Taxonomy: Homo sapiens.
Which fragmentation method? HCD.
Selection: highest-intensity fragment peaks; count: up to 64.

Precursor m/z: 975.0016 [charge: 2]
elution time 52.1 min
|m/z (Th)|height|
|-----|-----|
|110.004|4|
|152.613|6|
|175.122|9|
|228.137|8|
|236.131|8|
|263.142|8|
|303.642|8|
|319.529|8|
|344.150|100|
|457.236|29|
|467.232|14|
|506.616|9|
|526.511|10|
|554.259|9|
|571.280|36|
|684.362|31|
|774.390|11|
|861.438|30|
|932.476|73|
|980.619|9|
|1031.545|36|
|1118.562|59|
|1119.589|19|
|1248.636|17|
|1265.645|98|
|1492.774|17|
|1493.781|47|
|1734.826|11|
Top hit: DDIINIFSVASGHLYER [0.90]
Calculated monoisotopic mass: 1947.9690 Da
Explained intensity: 78%
Bond coverage: 11 of 16
Neutral mass: 1947.989 Da
Assigned peaks:
344.150 → b3
1265.645 → y11
932.476 → y8
1118.562 → y10
571.280 → b5
1031.545 → y9
684.362 → b6
861.438 → y7
457.236 → b4
1492.774 → y13
467.232 → y3
774.390 → y6
554.259 → b5-NH3
175.122 → y1
228.137 → int(IN)